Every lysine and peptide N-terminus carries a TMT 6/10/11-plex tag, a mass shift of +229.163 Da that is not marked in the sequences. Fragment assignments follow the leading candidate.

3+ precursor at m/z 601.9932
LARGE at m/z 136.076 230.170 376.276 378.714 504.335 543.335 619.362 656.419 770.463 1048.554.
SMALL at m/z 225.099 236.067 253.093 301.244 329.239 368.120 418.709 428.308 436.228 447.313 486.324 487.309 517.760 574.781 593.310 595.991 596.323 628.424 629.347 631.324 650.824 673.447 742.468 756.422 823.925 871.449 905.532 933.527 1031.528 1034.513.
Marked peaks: {"543.335": "b3", "504.335": "y2", "619.362": "y3", "230.170": "whole tag", "770.463": "b5", "376.276": "y1", "1048.554": "b7", "656.419": "b4", "378.714": "y4++", "136.076": "Imm-Y", "329.239": "b1", "756.422": "y4", "253.093": "internal DH", "487.309": "y2-NH3", "428.308": "b2", "871.449": "y5", "301.244": "a1", "650.824": "b9++", "596.323": "prec-NH3+++", "933.527": "b6", "595.991": "prec-H2O+++", "742.468": "a5", "436.228": "y5++", "225.099": "internal DH-CO", "593.310": "b8++", "486.324": "y2-H2O", "631.324": "y8++", "368.120": "internal DHD", "905.532": "a6", "517.760": "y6++", "1034.513": "y6", "574.781": "y7++", "1031.528": "b7-NH3", "628.424": "a4"}
Suggested sequence: VVDINYDHDQK (prob. 99%)
Modifications: only the fixed ones
Formula: C74[13C]8H128N18[15N]2O25
Theoretical neutral mass: 1802.9569 Da
Precursor error: +0.5 ppm
Explained intensity: 97%
Bond coverage: 10 of 10
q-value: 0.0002
Source protein: LP05054p (Dmel\CG3702, Q9VQX6)
Protein positions: 437-447
Observed mass: 1802.958 Da
Residues whose order the peaks leave open: none

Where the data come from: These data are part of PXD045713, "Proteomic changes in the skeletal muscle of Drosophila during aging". The sample is from Drosophila melanogaster. Experimental condition: run type: fraction series; strain: w1118; material: thorax (skeletal muscle), male; mixed conditions: age 1 week and 8 weeks; fraction: 13. Protease: trypsin. The fragmentation method was HCD, and the measurements were made on Orbitrap Fusion.